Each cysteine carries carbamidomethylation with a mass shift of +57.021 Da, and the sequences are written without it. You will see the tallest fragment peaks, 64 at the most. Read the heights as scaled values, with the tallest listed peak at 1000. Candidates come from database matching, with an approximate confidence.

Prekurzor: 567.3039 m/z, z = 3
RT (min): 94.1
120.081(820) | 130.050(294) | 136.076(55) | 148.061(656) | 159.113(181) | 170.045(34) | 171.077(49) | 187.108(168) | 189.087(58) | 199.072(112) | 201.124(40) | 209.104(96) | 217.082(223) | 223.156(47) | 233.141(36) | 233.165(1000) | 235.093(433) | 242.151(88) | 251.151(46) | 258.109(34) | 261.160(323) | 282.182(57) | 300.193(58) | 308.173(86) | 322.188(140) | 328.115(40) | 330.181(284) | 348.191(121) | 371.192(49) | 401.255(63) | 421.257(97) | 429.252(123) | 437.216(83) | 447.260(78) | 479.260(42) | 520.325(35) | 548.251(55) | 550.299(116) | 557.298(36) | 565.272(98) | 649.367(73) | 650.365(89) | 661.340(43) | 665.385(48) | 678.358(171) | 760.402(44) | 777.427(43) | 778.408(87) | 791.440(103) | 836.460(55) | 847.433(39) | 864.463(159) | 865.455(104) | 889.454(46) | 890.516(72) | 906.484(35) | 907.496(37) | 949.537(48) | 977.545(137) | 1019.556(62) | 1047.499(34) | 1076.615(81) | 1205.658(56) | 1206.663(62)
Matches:
#1 FISVLQEVAHIVESE (strong, 90%)
Formula: C77H122N18O25
Calculated monoisotopic mass: 1698.8829 Da
Share of listed intensity explained: 69%
Bonds covered: 5 of 14
Neutral mass: 1698.890 Da
Residues whose order the peaks leave open: F1-I2, L5-E13
Annotated peaks: y1+ (148.061); y2+ (235.093); b2+ (261.160); b3+ (348.191); b4+ (447.260); y1-H2O+ (130.050); y2-H2O+ (217.082); b3-H2O+ (330.181); b4-H2O+ (429.252); a2+ (233.165); internal-SV-CO (159.113); internal-SV (187.108); internal-IS (201.124); internal-AH (209.104); internal-HI-CO (223.156); internal-LQ (242.151); internal-HI (251.151); internal-QE (258.109); internal-ISV-H2O (282.182); internal-ISV (300.193); internal-VAH (308.173); internal-AHI (322.188); internal-LQE (371.192); internal-VAHI (421.257); internal-EVAH (437.216); internal-HIVE (479.260); imm(F) (120.081)

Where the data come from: Digestion of the proteins employed trypsin. Acquired with HCD fragmentation.